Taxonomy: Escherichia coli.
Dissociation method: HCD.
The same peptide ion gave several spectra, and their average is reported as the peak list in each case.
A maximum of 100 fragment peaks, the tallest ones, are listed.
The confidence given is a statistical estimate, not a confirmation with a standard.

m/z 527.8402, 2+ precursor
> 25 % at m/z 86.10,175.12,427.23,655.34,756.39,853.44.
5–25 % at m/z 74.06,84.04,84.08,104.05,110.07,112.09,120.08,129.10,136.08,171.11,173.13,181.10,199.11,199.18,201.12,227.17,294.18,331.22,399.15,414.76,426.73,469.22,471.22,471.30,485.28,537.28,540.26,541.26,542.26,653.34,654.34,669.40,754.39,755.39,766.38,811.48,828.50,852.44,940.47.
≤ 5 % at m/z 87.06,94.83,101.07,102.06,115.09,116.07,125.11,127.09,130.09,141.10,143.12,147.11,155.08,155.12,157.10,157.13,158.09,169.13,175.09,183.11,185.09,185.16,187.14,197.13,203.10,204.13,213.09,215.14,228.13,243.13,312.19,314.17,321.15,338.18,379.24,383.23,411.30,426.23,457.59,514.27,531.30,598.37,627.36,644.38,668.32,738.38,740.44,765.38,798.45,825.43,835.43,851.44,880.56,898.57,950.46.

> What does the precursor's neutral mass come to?
Mass (neutral) 1053.666 Da, computed as (m/z − 1.00728) × 2.

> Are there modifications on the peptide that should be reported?
Modifications to report: none.

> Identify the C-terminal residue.
Arginine, written R.

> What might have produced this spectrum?
LLALLAERR
Posterior probability: 0.99

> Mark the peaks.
{"84.04": "immonium E-H2O", "86.10": "immonium L/I", "102.06": "immonium E", "112.09": "immonium R-NH3", "158.09": "y1-NH3", "175.12": "y1", "199.18": "a2", "227.17": "b2", "314.17": "int(LAE)", "331.22": "y2", "379.24": "y6^2", "411.30": "b4", "414.76": "y7^2", "471.30": "y8^2", "514.27": "y4-NH3", "531.30": "y4", "627.36": "y5-NH3", "644.38": "y5", "740.44": "y6-NH3", "811.48": "y7-NH3", "828.50": "y7", "880.56": "b8"}

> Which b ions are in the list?
b2, b4 and b8.

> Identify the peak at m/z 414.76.
Assignment for m/z 414.76: y7^2, i.e. the last 7 residues (ALLAERR), charge 2+.

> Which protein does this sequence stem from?
Bifunctional chorismate mutase/prephenate dehydratase (pheA, P0A9J8), residues 21 to 29.